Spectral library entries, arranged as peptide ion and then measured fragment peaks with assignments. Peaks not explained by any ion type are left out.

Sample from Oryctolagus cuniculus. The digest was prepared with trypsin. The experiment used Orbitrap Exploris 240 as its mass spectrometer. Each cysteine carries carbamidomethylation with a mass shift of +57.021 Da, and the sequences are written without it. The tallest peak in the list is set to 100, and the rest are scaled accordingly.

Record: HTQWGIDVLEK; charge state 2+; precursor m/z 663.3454
110.071 100 H immonium
129.102 52 y1-H2O
130.086 30 y1-NH3
147.113 42 y1
159.092 11 W immonium
239.114 18 b2
258.145 17 y2-H2O
276.157 11 y2
372.167 5 internal QWG
389.242 7 y3
472.220 6 internal WGID
488.309 6 y4
603.330 6 y5
610.279 5 b5
654.341 7 p-H2O++
773.441 6 y7
820.375 9 b7-H2O
838.391 24 b7
919.445 6 b8-H2O
937.461 13 b8
1070.554 6 y9-NH3
Reliability: 99%

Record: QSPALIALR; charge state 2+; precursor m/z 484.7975
112.087 10 R-NH3 immonium
158.092 20 y1-NH3
175.119 86 y1
188.103 17 a2
198.087 30 b2-H2O
216.098 10 b2
271.177 13 y2-NH3
282.181 14 internal PAL
296.124 15 b3-NH3
359.240 32 y3
367.160 17 b4-NH3
377.251 10 y7++
585.409 39 y5
656.445 41 y6
753.500 100 y7
Reliability: 99%

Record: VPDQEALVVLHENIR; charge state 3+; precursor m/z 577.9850
110.071 100 H immonium
158.092 12 y1-NH3
169.134 16 a2
175.119 75 y1
334.677 19 y5++
531.289 22 y4
654.310 15 internal PDQEAL
668.349 50 y5
753.375 18 b7
768.416 14 y13++
781.431 44 y6
880.500 46 y7
979.568 28 y8
1092.658 13 y9
Reliability: 99%

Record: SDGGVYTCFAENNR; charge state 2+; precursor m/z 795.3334
120.081 27 F immonium
133.043 11 C(cam) immonium
136.076 63 Y immonium
158.093 10 y1-NH3
175.119 51 y1
203.067 11 b2
214.119 10 internal GGV
230.079 19 internal DGG
289.161 34 y2
299.098 37 b4-H2O
317.110 27 b4
329.147 11 internal DGGV
388.184 58 a5
398.167 23 b5-H2O
403.208 18 y3
416.177 19 b5
532.250 14 y4
603.288 29 y5
750.356 33 y6
910.384 53 y7
1011.431 80 y8
1174.493 100 y9
Reliability: 99%

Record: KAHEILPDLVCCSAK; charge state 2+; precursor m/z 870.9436
110.071 35 H immonium
129.102 18 y1-H2O
130.086 7 y1-NH3
133.043 8 C(cam) immonium
147.113 14 y1
200.139 7 b2
209.104 14 internal AH
213.088 6 internal PD
218.150 9 y2
239.115 6 internal HE-CO
267.109 25 internal HE
305.183 9 y3
319.188 14 b3-H2O
326.169 8 internal LPD
337.198 15 b3
338.147 17 internal AHE
362.184 9 internal HEI-H2O
380.193 18 internal HEI
425.240 7 internal PDLV
451.231 8 internal AHEI
465.211 16 y4
466.239 19 b4
493.276 12 internal HEIL
551.333 14 a5
561.314 6 b5-H2O
579.326 30 b5
625.243 36 y5
664.412 10 a6
692.408 33 b6
724.315 12 y6
771.377 15 y13++
837.401 18 y7
952.424 6 y8
1017.582 8 b9
1049.477 100 y9
1116.647 9 b10
1162.558 35 y10
1275.644 25 y11
1404.694 15 y12
Reliability: 99%

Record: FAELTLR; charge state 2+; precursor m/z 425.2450
112.087 3 R-NH3 immonium
120.081 100 F immonium
158.092 5 y1-NH3
173.092 2 internal AE-CO
175.119 26 y1
187.144 4 internal LT-CO
191.118 24 a2
197.129 4 internal LT-H2O
201.087 3 internal AE
215.139 7 internal LT
219.113 10 b2
243.135 3 internal EL
271.177 4 y2-NH3
288.203 4 y2
348.155 2 b3
372.225 2 y3-NH3
389.256 6 y3
502.335 14 y4
613.367 5 y5-H2O
631.378 32 y5
684.408 2 y6-H2O
702.415 24 y6
Reliability: 99%